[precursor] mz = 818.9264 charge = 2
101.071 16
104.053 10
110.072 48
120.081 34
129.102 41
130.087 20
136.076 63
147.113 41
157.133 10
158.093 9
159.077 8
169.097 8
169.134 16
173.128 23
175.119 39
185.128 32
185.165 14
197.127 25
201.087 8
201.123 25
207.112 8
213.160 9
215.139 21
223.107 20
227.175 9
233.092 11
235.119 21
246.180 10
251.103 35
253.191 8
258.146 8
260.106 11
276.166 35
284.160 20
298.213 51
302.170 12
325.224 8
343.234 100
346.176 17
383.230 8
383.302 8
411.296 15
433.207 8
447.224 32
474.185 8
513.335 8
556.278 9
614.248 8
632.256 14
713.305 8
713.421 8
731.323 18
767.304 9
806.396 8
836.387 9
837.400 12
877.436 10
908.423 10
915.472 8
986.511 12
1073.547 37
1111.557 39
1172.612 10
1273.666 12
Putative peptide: YSITVSASDAEAVPVK (confidence 99%)
Elemental formula: C72H117N17O26; Monoisotopic mass: 1635.8356 Da; Error: +1.6 ppm; Backbone bonds with an ion: 11 of 15; Protein: Basal-body rod modification protein FlgD (flgD, A0ABR4REN5); Location: 175-190; Neutral mass: 1635.838 Da; Residues the ladder does not order: Y1-S2, S8-D9, A10-E11, A12-V13
Explained peaks: {"129.102": "y1-18", "130.087": "y1-17", "136.076": "imm Y", "147.113": "y1", "223.107": "a2", "233.092": "b2-18", "246.180": "y2", "251.103": "b2", "258.146": "int(VSA)", "284.160": "int(SIT-18)", "302.170": "int(SIT)", "325.224": "y3-18", "343.234": "y3", "346.176": "b3-18", "447.224": "b4-18", "513.335": "y5", "713.421": "y7", "915.472": "y9", "986.511": "y10", "1073.547": "y11", "1172.612": "y12", "1273.666": "y13"}

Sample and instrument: Source species: Bordetella bronchiseptica. Experimental condition: material: cells; medium: Stainer-Scholte medium. Proteins were digested with trypsin. The experiment used Q Exactive as its mass spectrometer.